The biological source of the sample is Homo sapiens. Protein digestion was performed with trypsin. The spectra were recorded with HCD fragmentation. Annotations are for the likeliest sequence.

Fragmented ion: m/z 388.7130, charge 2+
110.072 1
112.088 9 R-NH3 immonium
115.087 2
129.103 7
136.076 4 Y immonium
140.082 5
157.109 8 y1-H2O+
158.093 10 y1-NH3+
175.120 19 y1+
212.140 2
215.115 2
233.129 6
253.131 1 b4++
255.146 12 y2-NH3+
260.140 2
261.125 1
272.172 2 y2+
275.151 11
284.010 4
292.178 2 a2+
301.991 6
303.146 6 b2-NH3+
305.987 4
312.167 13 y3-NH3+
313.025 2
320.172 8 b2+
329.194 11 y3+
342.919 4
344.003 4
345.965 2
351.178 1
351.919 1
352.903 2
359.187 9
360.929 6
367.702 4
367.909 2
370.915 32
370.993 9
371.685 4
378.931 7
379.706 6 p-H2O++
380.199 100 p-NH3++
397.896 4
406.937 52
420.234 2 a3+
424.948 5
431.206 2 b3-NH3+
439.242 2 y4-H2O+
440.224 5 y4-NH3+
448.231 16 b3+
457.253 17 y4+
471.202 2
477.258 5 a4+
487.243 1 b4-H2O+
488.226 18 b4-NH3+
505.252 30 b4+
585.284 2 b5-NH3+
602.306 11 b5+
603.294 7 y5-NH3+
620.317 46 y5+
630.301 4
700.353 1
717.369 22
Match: RYQGPR, 99%
Mods: none